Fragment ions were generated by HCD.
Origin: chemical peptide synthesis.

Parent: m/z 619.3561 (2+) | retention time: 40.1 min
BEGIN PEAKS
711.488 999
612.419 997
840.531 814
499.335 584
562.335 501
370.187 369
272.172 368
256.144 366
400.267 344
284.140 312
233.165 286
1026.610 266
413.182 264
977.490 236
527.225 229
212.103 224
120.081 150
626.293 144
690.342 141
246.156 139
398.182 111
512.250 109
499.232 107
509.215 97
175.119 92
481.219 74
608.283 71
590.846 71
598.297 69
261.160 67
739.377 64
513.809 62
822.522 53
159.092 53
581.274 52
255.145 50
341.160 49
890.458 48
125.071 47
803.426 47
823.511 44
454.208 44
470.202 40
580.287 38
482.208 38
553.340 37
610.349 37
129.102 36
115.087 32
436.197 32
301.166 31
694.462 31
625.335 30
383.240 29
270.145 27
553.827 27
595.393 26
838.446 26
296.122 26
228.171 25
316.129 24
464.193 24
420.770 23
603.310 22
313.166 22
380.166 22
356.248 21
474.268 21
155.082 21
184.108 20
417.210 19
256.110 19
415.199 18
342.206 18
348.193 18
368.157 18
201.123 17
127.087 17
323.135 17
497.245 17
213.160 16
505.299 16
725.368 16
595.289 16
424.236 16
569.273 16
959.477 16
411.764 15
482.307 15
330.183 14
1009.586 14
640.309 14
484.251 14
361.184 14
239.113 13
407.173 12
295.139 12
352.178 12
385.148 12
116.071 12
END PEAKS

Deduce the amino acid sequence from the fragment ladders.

Precursor m/z 619.3561 at 2+ works out to 1236.698 Da neutral mass.

Here is the y series, read from the C-terminus and starting from water plus a proton (19.018):
y1 175.119: +156.101 = R
y2 272.172: +97.053 = P
y3 400.267: +128.095 = K
y4 499.335: +99.068 = V
y5 612.419: +113.084 = L/I
y6 711.488: +99.069 = V
y7 840.531: +129.043 = E
y8 1026.610: +186.079 = W
Between the last y ion and the whole peptide (MH+): 211.09 = possibly N + P (order not shown)

With a proton (1.007) as the starting point, the b ladder from the N-terminus reads:
b ion 212.103: +211.096 = possibly N + P (order not shown)
b ion 398.182: +186.079 = W
b ion 527.225: +129.043 = E
b ion 626.293: +99.068 = V
b ion 739.377: +113.084 = L/I
b ion 838.446: +99.069 = V
Last b -> MH+ - H2O (whole peptide): 381.25 = an open gap

Together the steps give <gap 211.096>WEVLVKPR, with each open stretch written as its mass. Mass does not tell L from I, so L stands for either.

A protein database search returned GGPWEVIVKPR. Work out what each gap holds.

GGP accounts for the 211.096 gap (calc. 211.096).
The whole peptide comes to 1236.698 Da, against 1236.698 measured.

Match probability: 0.99
Fragment annotation:
int GP-28	127.087
int GP	155.082
imm(W)	159.092
y1	175.119
a3	184.108
b3	212.103
int VI	213.160
int VK	228.171
y2-17	255.145
int PW-28	256.144
y2	272.172
int PW	284.140
int WE	316.129
int GPW	341.160
y6^2+	356.248
a4	370.187
y3-17	383.240
b4	398.182
y3	400.267
y7-18^2+	411.764
int PWE	413.182
int WEV	415.199
y7^2+	420.770
int GPWE	470.202
y4-17	482.307
a5	499.232
y4	499.335
y8-17^2+	505.299
b5-18	509.215
int PWEV	512.250
y8^2+	513.809
b5	527.225
y9-17^2+	553.827
y9^2+	562.335
y10^2+	590.846
y5-17	595.393
a6	598.297
b6-18	608.283
p-18^2+	610.349
y5	612.419
int PWEVI	625.335
b6	626.293
y6-17	694.462
y6	711.488
b7	739.377
y7-18	822.522
y7-17	823.511
b8	838.446
y7	840.531
y8-17	1009.586
y8	1026.610
Likely also present: FISSLSEIDAR (2+), giving y2 246.156, b2 261.160, b3 348.193, y3 361.184, y4 474.268, y5 603.310, y6 690.342, y7 803.426, y8 890.458, y9 977.490